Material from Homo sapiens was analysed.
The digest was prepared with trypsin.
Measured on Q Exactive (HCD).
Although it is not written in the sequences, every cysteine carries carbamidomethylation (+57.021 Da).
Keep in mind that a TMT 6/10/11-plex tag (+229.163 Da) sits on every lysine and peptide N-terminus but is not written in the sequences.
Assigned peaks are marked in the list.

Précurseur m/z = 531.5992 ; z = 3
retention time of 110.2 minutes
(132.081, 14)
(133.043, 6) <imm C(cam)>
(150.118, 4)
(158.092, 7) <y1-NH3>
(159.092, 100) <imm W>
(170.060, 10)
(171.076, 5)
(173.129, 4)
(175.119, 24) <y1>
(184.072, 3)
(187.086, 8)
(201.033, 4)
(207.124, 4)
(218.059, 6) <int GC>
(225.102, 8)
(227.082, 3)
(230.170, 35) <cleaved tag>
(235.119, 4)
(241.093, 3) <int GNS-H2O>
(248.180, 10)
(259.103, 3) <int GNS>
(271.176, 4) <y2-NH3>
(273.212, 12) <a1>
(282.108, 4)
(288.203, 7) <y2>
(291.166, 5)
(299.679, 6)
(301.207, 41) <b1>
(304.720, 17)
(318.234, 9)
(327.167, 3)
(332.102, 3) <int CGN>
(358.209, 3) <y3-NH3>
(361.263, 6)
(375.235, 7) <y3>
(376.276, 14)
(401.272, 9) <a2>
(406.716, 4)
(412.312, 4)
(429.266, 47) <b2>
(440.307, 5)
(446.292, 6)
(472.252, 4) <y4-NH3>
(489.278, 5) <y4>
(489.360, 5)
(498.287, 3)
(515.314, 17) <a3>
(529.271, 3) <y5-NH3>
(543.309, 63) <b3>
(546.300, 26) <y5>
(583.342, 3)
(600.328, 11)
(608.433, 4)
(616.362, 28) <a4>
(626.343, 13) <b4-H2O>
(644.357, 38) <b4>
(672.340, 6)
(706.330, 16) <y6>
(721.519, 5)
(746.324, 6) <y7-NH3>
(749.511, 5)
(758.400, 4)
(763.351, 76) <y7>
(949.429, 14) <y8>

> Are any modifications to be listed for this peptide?
No.

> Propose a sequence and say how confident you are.
AQNTWGCGNSLR - very high